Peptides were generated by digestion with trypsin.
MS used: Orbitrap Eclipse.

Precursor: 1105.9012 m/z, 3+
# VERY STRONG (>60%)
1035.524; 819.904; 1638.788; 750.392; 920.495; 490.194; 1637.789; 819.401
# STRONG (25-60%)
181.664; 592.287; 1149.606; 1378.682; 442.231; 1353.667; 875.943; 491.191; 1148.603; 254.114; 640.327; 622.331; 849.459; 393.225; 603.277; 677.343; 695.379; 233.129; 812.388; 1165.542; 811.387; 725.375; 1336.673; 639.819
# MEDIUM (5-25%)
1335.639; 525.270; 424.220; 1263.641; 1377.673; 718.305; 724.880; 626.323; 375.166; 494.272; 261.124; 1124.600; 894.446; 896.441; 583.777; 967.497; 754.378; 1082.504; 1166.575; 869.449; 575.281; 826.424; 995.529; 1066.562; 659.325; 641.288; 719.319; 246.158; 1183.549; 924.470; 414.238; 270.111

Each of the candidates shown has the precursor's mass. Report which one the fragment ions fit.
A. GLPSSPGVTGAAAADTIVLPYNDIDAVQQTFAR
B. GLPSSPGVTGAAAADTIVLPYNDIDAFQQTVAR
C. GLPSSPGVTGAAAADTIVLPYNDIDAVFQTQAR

The answer is A, GLPSSPGVTGAAAADTIVLPYNDIDAVQQTFAR. Match counts for b and y ions: 20 for A, 16 for B and 17 for C.

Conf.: 0.99
Labelled peaks: 1035.524 = y9, 819.904 = y14(2+) 13C, 1638.788 = y14 13C, 750.392 = y6, 920.495 = y8, 490.194 = internal-PYND, 1637.789 = y14, 819.401 = y14(2+), 1149.606 = y10 13C, 442.231 = b5, 1353.667 = b16, 875.943 = y15(2+), 1148.603 = y10, 622.331 = y5, 849.459 = y7, 393.225 = y3, 603.277 = internal-PYNDI, 695.379 = b8, 233.129 = internal-PY-CO, 525.270 = internal-PSSPGV, 424.220 = b5-H2O, 1263.641 = y11, 1377.673 = y12, 718.305 = internal-PYNDID, 375.166 = internal-PYN, 494.272 = y4, 261.124 = internal-PY, 995.529 = b12, 1066.562 = b13, 246.158 = y2, 924.470 = b11, 414.238 = a5